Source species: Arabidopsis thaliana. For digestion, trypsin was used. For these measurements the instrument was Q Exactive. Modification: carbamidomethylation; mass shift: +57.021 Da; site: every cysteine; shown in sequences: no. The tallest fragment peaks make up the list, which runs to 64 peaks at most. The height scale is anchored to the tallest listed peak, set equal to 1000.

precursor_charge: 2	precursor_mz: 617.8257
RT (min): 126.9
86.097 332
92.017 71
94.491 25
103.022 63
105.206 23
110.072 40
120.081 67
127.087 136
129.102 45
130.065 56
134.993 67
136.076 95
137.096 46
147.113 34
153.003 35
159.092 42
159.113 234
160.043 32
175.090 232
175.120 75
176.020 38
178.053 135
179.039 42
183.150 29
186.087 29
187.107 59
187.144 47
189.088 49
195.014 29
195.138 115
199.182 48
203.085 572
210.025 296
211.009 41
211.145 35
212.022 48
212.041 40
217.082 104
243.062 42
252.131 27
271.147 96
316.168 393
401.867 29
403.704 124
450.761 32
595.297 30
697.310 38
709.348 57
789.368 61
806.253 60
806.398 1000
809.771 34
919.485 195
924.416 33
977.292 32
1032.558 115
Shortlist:
1. AMLLPNCLFR - very high
Monoisotopic mass: 1233.6362 Da; Intensity explained: 56%; Cleavages seen: 6 of 9; Residues whose order the peaks leave open: A1-M2, C7-F9
Interpreted peaks: 86.097 -> L/I immonium; 120.081 -> F immonium; 175.090 -> a2; 175.120 -> y1; 183.150 -> internal LP-CO; 203.085 -> b2; 211.145 -> internal LP; 316.168 -> b3; 403.704 -> y6++; 595.297 -> y4; 709.348 -> y5; 789.368 -> y6-NH3; 806.398 -> y6; 919.485 -> y7; 1032.558 -> y8